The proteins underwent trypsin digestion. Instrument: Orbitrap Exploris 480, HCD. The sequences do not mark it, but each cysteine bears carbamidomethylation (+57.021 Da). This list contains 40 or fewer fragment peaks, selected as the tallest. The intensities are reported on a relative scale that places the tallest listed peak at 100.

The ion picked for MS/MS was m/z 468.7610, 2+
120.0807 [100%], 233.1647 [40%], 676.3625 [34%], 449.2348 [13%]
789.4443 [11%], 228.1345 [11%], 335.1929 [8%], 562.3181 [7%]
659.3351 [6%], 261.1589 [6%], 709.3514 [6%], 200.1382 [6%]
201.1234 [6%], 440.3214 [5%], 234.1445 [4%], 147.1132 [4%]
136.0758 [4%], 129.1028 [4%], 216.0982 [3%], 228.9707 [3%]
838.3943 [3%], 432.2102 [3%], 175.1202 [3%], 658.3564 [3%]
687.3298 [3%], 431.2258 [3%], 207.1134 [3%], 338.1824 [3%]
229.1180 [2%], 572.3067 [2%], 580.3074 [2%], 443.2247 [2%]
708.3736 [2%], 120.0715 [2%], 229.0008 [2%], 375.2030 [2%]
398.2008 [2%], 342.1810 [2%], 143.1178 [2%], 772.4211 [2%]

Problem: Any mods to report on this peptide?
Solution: No, none to report.

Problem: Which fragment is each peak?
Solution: 147.11 is y1 +K, 234.14 is y2 +S, 335.19 is y3 +T, 449.23 is y4 +N, 562.32 is y5 +I, 676.36 is y6 +N, 789.44 is y7 +L, 261.16 is b2 +FL, 375.20 is b3 +N, 129.10 is y1-18, 431.23 is y4-18, 432.21 is y4-17, 658.36 is y6-18, 659.34 is y6-17, 772.42 is y7-17, 233.16 is a2, 200.14 is internal-LN-28, 216.10 is internal-NT, 228.13 is internal-LN, 443.22 is internal-NINT, 120.08 is immonium F

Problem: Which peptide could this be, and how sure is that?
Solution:
* FLNINTSK [firm, 99%]

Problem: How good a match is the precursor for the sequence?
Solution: The mass error is -0.2 ppm, as the calculated m/z is 468.7611.

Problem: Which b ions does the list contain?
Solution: b2 and b3.

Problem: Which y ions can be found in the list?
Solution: y1, y2, y3, y4, y5, y6 and y7.

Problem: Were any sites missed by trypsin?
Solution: Zero missed sites.